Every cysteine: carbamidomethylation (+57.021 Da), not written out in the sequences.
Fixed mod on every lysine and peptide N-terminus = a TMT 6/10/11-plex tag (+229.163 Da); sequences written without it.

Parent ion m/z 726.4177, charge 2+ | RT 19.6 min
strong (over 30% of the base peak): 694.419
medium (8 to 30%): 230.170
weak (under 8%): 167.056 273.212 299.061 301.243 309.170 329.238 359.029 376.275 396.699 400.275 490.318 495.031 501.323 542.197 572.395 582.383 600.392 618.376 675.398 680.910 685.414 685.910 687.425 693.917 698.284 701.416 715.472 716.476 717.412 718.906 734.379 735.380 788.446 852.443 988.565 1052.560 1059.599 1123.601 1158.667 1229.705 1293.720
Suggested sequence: VATVSM[+15.9949]GANK - very strong
PTMs: oxidation on M6; Error: -0.8 ppm; Intensity explained: 79%; Bonds covered: 8 of 9; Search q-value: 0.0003; Organism: Oceanidesulfovibrio marinus; Observed mass: 1450.821 Da; Specificity: one end was not made by the enzyme; Stretches of unproven order: G7-A8
Identified fragments:
694.419 precursor-CH4SO++
230.170 whole tag
329.238 b_1+
301.243 a_1+
501.323 b_3+
400.275 b_2+
376.275 y_1+
788.446 y_6-CH4SO+
600.392 b_4+
1059.599 y_9-CH4SO+
618.376 y_4+
717.412 precursor-H2O++
852.443 y_6+
988.565 y_8-CH4SO+
687.425 b_5+
1123.601 y_9+
490.318 y_2+
701.416 y_5-CH4SO+
572.395 a_4+
582.383 b_4-H2O+
1052.560 y_8+

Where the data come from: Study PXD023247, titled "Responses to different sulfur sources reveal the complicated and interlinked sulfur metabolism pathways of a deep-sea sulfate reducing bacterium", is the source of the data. The material is from Oceanidesulfovibrio marinus. Recorded for this sample: run type: fraction series; strain: CS1; material: cells. Digestion enzyme: trypsin. Instrument and fragmentation method: Q Exactive Plus, HCD.